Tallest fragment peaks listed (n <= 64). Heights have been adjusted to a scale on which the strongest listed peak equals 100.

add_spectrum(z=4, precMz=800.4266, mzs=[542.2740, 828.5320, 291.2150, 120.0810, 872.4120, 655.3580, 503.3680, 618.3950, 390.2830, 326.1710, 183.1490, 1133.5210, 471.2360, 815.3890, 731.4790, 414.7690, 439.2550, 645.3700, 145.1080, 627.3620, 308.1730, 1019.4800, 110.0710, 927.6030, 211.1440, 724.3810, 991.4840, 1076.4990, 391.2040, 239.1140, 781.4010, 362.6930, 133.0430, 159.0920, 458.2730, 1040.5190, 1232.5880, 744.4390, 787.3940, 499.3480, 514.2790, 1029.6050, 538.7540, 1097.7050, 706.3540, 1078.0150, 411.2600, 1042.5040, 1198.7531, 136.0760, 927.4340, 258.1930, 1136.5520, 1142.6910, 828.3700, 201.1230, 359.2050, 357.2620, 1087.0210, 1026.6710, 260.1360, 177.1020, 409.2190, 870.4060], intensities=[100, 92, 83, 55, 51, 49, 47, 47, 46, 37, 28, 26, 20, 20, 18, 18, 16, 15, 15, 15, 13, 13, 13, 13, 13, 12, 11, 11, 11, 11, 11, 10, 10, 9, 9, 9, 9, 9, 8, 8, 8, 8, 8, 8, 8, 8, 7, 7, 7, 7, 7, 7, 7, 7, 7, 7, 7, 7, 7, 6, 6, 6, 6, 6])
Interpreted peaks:
- b3, 542.27
- y6, 828.53
- y1, 291.22
- immonium F, 120.08
- b6, 872.41
- b4, 655.36
- y3, 503.37
- y4, 618.40
- y2, 390.28
- internal PLD, 326.17
- internal PL-CO, 183.15
- b9, 1133.52
- b2, 471.24
- b5, 815.39
- y5, 731.48
- y6^2+, 414.77
- internal PLDL, 439.26
- cleaved tag, 145.11
- a4, 627.36
- b1, 308.17
- b7, 1019.48
- immonium H, 110.07
- y7, 927.60
- internal PL, 211.14
- a7, 991.48
- b8, 1076.50
- internal TH, 239.11
- immonium C(cam), 133.04
- b10, 1232.59
- a5, 787.39
- a3, 514.28
- y9, 1097.71
- b19-H2O^2+, 1078.02
- b18-H2O^2+, 1042.50
- y10, 1198.75
- immonium Y, 136.08
- b20^2+, 1136.55
- internal LS, 201.12
- b19^2+, 1087.02
- y8, 1026.67
- internal GLTH, 409.22
Matches:
1. (itraq4)-YYALC(cam)GFGGVLSC(cam)GLTHTAVVPLDLVK(itraq4) - near certain
Modified residues: an iTRAQ 4-plex tag on the N-terminus, carbamidomethylation on C5, carbamidomethylation on C13 and an iTRAQ 4-plex tag on K27
Formula: C141[13C]6H232N34[15N]2O39S2
Intensity explained: 83%
Cleavages seen: 20 of 26
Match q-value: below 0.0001
Precursor neutral mass: 3197.677 Da
Residues the ladder does not order: L11-H17

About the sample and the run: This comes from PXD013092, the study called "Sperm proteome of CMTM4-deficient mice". Species sampled: Mus musculus. The protease here was trypsin. Data acquired on Q Exactive.